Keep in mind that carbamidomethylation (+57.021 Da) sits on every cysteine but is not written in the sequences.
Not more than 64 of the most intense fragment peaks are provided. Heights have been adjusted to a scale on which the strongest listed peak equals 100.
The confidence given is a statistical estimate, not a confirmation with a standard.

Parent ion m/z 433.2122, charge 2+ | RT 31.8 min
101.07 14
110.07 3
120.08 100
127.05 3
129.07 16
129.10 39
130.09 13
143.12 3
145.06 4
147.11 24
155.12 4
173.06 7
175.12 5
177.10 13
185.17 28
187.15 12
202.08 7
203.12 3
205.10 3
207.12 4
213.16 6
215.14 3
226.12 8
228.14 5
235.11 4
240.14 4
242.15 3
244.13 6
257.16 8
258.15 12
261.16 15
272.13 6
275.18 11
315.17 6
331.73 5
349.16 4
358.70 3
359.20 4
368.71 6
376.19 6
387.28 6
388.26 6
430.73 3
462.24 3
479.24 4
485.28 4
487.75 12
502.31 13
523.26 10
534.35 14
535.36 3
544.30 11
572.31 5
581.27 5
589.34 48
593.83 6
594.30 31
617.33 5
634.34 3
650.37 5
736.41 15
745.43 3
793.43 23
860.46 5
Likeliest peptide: DGVAFDGGK (almost certain, 99%)
Mods: none
Chemical formula: C37H56N10O14
Theoretical neutral mass: 864.3977 Da
Mass error: +14.0 ppm
Bonds covered: 6 of 8
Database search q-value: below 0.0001
Source protein: Trigger factor (tig, A0A4R9CHU2)
Protein positions: 174-182
Protein's organism: Carnobacterium divergens
Stretches of unproven order: D1-G2
Fragment assignments:
101.07 14 ?
110.07 3 ?
120.08 100 F immonium
127.05 3 ?
129.07 16 ?
129.10 39 y1-H2O
130.09 13 y1-NH3
143.12 3 ?
145.06 4 a2
147.11 24 y1
155.12 4 ?
173.06 7 b2
175.12 5 ?
177.10 13 ?
185.17 28 ?
187.15 12 ?
202.08 7 ?
203.12 3 ?
205.10 3 ?
207.12 4 ?
213.16 6 ?
215.14 3 ?
226.12 8 ?
228.14 5 int(GVA)
235.11 4 ?
240.14 4 ?
242.15 3 ?
244.13 6 a3
257.16 8 ?
258.15 12 ?
261.16 15 y3
272.13 6 b3
275.18 11 ?
315.17 6 ?
331.73 5 ?
349.16 4 ?
358.70 3 ?
359.20 4 ?
368.71 6 ?
376.19 6 y4
387.28 6 ?
388.26 6 ?
430.73 3 ?
462.24 3 ?
479.24 4 ?
485.28 4 ?
487.75 12 ?
502.31 13 ?
523.26 10 y5
534.35 14 ?
535.36 3 ?
544.30 11 ?
572.31 5 ?
581.27 5 ?
589.34 48 ?
593.83 6 ?
594.30 31 y6
617.33 5 ?
634.34 3 ?
650.37 5 ?
736.41 15 ?
745.43 3 ?
793.43 23 ?
860.46 5 ?
Probable second peptide in the scan: AGFSNLQK [z=2] - b2 129.07, y2 275.18, y3 388.26, y4 502.31, y5 589.34, y6 736.41, y7 793.43

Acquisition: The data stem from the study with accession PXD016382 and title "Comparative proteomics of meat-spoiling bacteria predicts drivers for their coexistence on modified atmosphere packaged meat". Conditions of this sample: material: bacterial cells; medium: meat simulation medium; time: exponential growth phase. Enzyme: trypsin. Recorded with HCD fragmentation (instrument: Q Exactive HF-X).